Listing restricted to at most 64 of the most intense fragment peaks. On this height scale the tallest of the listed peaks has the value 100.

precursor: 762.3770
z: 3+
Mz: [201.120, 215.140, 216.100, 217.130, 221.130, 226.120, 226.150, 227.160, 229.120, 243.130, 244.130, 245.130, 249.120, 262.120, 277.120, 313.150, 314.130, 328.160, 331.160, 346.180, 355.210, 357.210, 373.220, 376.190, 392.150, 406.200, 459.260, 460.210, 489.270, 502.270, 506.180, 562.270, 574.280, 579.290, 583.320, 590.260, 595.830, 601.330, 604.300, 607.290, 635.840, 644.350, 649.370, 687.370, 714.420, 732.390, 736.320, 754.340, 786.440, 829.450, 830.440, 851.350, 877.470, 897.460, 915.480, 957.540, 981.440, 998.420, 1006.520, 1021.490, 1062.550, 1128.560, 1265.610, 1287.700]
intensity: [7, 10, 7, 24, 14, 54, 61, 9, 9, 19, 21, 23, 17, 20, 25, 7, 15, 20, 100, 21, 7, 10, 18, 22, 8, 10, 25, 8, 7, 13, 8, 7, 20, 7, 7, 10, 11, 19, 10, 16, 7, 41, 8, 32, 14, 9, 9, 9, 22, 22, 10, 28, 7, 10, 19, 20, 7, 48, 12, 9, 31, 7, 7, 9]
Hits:
#1 FPTFNFEDPKFEVLDKPQS (high)
Molecular formula: C108H153N23O32
Calculated monoisotopic mass: 2284.1052 Da
Error: +1.7 ppm
Intensity explained: 65%
Bonds covered: 12 of 18
Protein: ATP synthase peripheral stalk subunit F6, mitochondrial (Atp5pf, P21571)
Species: Rattus norvegicus
Neutral mass: 2284.109 Da
Order not shown by the fragments: F1-P2, F4-N5, F6-D8, P17-S19
Peak labels: y2-H2O at 216.100; a2 at 217.130; y4-H2O²⁺ at 221.130; PQ internal at 226.120; EV internal at 229.120; DK internal at 244.130; b2 at 245.130; FN internal at 262.120; FE internal at 277.120; y3-H2O at 313.150; y3-NH3 at 314.130; b3-H2O at 328.160; y3 at 331.160; b3 at 346.180; FEV internal at 376.190; FED internal at 392.150; y4 at 459.260; FEVL internal at 489.270; PKFE internal at 502.270; y5 at 574.280; b5-NH3 at 590.260; y10²⁺ at 595.830; b5 at 607.290; y11-NH3²⁺ at 635.840; y11²⁺ at 644.350; y6 at 687.370; PKFEVL internal at 714.420; y7 at 786.440; y8-H2O at 897.460; y8 at 915.480; b8 at 998.420; y9 at 1062.550; y11 at 1287.700

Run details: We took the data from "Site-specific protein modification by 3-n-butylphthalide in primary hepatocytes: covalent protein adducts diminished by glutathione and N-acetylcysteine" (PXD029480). Derived from Rattus norvegicus. Protein cleavage by trypsin. Spectra were acquired on Q Exactive HF-X.